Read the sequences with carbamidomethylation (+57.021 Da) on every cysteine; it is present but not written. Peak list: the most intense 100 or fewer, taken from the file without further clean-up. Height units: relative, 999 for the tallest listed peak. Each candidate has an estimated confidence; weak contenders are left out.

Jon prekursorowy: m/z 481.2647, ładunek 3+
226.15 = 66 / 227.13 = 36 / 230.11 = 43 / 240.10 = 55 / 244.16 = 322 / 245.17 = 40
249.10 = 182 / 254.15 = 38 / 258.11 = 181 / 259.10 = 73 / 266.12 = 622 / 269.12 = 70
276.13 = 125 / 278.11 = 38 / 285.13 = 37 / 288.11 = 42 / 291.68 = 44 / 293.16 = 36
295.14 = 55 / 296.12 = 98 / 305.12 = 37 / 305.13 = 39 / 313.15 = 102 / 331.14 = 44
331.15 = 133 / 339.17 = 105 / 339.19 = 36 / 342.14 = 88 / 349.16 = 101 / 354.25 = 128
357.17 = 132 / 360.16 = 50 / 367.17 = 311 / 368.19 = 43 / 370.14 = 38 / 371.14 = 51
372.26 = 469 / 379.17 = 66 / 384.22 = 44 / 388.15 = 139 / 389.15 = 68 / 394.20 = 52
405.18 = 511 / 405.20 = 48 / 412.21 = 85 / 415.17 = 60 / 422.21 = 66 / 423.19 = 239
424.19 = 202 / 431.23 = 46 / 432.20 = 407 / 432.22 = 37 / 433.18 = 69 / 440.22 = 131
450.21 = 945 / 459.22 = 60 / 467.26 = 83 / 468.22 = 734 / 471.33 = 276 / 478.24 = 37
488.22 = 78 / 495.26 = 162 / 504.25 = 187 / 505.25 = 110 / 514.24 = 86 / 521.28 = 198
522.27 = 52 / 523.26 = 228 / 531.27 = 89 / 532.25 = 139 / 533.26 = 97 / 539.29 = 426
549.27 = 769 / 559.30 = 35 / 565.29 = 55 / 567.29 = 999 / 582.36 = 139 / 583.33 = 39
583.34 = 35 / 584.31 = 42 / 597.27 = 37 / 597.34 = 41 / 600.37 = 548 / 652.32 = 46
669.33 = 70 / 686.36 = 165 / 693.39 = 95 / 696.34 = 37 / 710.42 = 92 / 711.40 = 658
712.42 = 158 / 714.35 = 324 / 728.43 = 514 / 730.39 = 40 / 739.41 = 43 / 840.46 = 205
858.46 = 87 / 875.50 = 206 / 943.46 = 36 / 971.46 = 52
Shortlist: {"HQTTVFQEVKPK": "very high, 99%"}
Molecular formula: C65H104N18O19 | Theoretical neutral mass: 1440.7725 Da | Precursor error: -0.2 ppm | Matched intensity: 67% | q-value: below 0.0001 | Protein: Si:ch1073-126c3.2 (si:ch1073-126c3.2, A0A674EXM9) | Stretches of unproven order: H1-Q2, P11-K12
Peak labels:
226.15	y2-H2O
230.11	int(QT)
240.10	int(QE-H2O)
244.16	y2
249.10	b2-NH3
258.11	int(QE)
266.12	b2
276.13	int(FQ)
291.68	y5-H2O²⁺
349.16	b3-H2O
354.25	y3-H2O
357.17	int(QEV)
367.17	b3
372.26	y3
405.18	int(FQE)
440.22	a4
450.21	b4-H2O
468.22	b4
471.33	y4
504.25	int(VFQE)
505.25	int(VFQE) iso1
539.29	a5
549.27	b5-H2O
567.29	b5
582.36	y5-H2O
583.34	y5-NH3
600.37	y5
686.36	a6
696.34	b6-H2O
710.42	y6-H2O
711.40	y6-NH3
714.35	b6
728.43	y6
875.50	y7
943.46	a8
971.46	b8

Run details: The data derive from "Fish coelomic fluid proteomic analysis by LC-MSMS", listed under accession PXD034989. Proteolysis: trypsin. Spectra were acquired on timsTOF Pro.